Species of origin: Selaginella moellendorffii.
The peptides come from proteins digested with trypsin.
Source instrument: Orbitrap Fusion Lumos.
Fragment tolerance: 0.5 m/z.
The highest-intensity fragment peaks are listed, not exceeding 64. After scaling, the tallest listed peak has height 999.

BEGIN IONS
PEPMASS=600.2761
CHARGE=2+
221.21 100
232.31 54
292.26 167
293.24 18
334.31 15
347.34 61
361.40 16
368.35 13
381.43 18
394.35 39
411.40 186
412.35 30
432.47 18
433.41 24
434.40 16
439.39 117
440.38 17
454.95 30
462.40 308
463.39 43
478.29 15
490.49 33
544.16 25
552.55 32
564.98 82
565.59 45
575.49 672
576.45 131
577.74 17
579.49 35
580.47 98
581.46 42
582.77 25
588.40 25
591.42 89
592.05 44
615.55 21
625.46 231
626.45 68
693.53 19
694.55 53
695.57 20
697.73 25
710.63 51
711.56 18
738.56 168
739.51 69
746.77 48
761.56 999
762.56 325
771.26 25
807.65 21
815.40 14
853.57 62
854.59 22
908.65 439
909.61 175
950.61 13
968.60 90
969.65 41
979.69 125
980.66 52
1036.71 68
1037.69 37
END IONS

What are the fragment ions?
232.31	y2
347.34	y3
462.40	y4
575.49	y5
761.56	y6
908.65	y7
454.95	y7++
979.69	y8
490.49	y8++
1036.71	y9
221.21	b2
292.26	b3
439.39	b4
625.46	b5
738.56	b6
853.57	b7
968.60	b8
950.61	b8-H2O
411.40	a4
710.63	a6
591.42	p-H2O++
440.38	b4 isotope
463.39	y4 isotope
576.45	y5 isotope
626.45	b5 isotope
739.51	b6 isotope
762.56	y6 isotope
854.59	b7 isotope
909.61	y7 isotope
969.65	b8 isotope
980.66	y8 isotope
1037.69	y9 isotope

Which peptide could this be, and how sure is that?
YGAFWIDDGR
Probability: 99%
Alternatives: nothing close

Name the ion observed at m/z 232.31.
m/z 232.31 = y2; the last 2 residues (GR), charge 1+.